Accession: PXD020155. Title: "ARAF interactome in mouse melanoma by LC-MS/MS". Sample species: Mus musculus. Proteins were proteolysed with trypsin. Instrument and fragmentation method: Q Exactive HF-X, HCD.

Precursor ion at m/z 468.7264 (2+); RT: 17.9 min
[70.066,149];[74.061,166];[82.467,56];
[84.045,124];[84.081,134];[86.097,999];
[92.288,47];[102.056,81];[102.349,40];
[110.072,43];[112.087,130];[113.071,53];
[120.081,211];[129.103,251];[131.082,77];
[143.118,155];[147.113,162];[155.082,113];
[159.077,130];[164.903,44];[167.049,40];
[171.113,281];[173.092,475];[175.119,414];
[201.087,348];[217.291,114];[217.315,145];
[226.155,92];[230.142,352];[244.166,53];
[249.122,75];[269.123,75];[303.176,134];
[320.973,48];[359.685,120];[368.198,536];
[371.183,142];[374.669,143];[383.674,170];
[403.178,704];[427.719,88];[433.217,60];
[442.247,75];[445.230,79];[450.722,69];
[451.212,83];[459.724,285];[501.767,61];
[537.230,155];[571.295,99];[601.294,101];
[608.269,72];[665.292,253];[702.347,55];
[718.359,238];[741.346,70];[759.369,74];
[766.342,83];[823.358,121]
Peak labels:
86.097 imm(L/I)
403.178 y8-H2O++
459.724 prec-H2O++
171.113 b2+
665.292 y6+
129.103 y1-H2O+
383.674 y7++
74.061 imm(T)
147.113 y1+
143.118 a2+
537.230 y4+
374.669 y7-H2O++
84.081 imm(K-NH3)
84.045 imm(E-H2O)
823.358 y8+
601.294 y6-CH4SO+
766.342 y7+
102.056 imm(E)
269.123 y4++
759.369 y8-CH4SO+
608.269 y5+
702.347 y7-CH4SO+
244.166 a3+
Peptide call: LGTGANM[+15.9949]EK 99%
Monoisotopic mass: 935.4382 Da
Error: +0.0 ppm
Backbone bonds with an ion: 6 of 8
Taxon: Mus musculus
Neutral mass: 935.438 Da
Order taken from the database: N6-E8